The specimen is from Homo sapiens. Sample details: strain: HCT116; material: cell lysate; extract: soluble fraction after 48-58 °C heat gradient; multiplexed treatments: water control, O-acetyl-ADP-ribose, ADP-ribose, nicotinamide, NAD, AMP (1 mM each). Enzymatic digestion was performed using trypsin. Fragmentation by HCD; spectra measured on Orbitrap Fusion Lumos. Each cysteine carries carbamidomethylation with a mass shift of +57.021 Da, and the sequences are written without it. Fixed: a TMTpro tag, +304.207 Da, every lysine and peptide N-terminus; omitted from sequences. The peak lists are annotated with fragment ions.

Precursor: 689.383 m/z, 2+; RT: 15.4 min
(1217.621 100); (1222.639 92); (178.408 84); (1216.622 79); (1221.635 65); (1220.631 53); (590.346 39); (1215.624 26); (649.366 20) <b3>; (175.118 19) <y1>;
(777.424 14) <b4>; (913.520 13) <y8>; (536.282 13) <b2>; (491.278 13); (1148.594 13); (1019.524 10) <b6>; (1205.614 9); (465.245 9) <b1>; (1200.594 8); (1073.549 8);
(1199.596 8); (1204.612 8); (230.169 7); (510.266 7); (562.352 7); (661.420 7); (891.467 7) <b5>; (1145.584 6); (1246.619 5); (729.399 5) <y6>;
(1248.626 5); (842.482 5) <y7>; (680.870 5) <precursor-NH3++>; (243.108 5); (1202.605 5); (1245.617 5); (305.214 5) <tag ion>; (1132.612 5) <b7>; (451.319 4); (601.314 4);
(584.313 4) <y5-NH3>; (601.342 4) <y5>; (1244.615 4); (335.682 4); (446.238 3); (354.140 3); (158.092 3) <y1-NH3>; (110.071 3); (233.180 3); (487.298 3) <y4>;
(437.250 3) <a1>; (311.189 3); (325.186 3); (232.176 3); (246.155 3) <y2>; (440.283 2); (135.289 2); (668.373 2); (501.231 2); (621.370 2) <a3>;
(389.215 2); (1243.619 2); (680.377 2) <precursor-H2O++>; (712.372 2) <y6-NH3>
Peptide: CAIQNQLAR
P(correct): 99%
Could also be: none found
Share of listed intensity explained: 18%
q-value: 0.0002
Precursor neutral mass: 1376.751 Da
Peptide ends: one end was not made by the enzyme